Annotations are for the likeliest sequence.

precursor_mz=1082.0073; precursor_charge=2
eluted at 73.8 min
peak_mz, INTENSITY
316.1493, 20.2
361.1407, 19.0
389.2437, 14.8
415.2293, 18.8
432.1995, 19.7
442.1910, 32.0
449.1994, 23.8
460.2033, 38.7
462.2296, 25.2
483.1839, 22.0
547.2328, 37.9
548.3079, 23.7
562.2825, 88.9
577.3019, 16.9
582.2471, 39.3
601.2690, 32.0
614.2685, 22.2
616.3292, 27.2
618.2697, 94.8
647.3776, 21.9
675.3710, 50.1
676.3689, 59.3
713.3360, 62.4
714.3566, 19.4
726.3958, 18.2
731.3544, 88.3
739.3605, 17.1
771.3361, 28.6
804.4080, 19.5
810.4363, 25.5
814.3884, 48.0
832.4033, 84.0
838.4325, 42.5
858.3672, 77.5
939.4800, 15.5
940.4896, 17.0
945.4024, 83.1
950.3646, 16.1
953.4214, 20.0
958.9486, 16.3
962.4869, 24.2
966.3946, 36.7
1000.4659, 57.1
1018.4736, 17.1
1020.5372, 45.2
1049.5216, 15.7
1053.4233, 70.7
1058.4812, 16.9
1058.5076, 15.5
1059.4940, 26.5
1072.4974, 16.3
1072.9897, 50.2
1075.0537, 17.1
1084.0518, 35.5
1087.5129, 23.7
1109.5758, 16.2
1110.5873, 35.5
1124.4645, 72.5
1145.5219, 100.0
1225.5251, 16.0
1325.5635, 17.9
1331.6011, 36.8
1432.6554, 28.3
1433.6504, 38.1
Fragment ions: 771.3361 y6; 858.3672 y7; 945.4024 y8; 1058.4812 y9; 1145.5219 y10; 1331.6011 y11; 1432.6554 y12; 361.1407 b4; 460.2033 b5; 547.2328 b6; 618.2697 b7; 731.3544 b8; 832.4033 b9; 1018.4736 b10; 442.1910 b5-H2O; 713.3360 b8-H2O; 814.3884 b9-H2O; 1000.4659 b10-H2O; 1087.5129 b11-H2O; 804.4080 a9; 1072.9897 precursor-H2O(2+); 1433.6504 y12 iso1
Interpretation: DSGTVSALTWSLSSYTC(+57.02)ATR
Match probability: 99%
Mods: carbamidomethylation on C17
Chemical formula: C91H143N25O34S
Calculated mass: 2161.9950 Da
Precursor mass error: +2.3 ppm
Explained intensity: 48%
Cleavages seen: 11 of 19
Organism: Homo sapiens
Observed mass: 2162.000 Da
Order taken from the database: D1-T4, Y15-R20
Likely co-fragmented peptide: VFSDIIYTVASC(+57.02)TENEASR, 2+, precursor 1081.51. Ions: 449.1994 b4; 462.2296 y4; 562.2825 b5; 675.3710 b6; 838.4325 b7; 939.4800 b8; 966.3946 y8; 1053.4233 y9; 1109.5758 b10; 1124.4645 y10

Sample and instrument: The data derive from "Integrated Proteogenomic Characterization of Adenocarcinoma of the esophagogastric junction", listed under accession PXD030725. Biological source: Homo sapiens. Proteomic and phosphoproteomic profiling of esophagogastric junction adenocarcinoma tumors and paired normal adjacent tissues from patients. The design supports tumor versus normal adjacent tissue comparisons and comparison of proteomic subtypes among tumors. Proteolytic enzyme: trypsin. Instrument | autoflex.